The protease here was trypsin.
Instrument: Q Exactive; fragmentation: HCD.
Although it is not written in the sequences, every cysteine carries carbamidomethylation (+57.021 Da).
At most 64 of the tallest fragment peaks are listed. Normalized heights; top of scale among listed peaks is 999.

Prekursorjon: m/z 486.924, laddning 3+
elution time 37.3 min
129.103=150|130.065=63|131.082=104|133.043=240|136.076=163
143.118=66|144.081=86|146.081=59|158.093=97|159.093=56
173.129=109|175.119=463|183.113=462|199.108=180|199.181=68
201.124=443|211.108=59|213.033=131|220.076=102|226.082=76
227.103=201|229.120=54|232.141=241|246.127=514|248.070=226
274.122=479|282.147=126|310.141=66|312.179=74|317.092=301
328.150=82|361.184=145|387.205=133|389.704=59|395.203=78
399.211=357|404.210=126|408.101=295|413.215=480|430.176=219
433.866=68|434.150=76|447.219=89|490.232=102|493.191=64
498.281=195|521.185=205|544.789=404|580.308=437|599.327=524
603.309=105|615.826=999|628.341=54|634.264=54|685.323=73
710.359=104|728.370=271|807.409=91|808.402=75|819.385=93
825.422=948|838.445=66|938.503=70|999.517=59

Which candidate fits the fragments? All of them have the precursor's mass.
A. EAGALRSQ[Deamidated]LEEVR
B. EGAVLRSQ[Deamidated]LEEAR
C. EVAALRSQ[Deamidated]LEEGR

Choice C (EVAALRSQ[Deamidated]LEEGR).

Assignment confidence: 95%
What each peak is: [(158.09, "y1-NH3+"), (175.12, "y1+"), (201.12, "a2+"), (211.11, "b2-H2O+"), (229.12, "b2+"), (232.14, "y2+"), (282.15, "b3-H2O+"), (312.18, "b6-NH3++"), (361.18, "y3+"), (387.21, "y10+++"), (544.79, "y9++"), (580.31, "y10++"), (603.31, "y5+"), (615.83, "y11++"), (819.39, "y7+"), (838.45, "b8-H2O+")]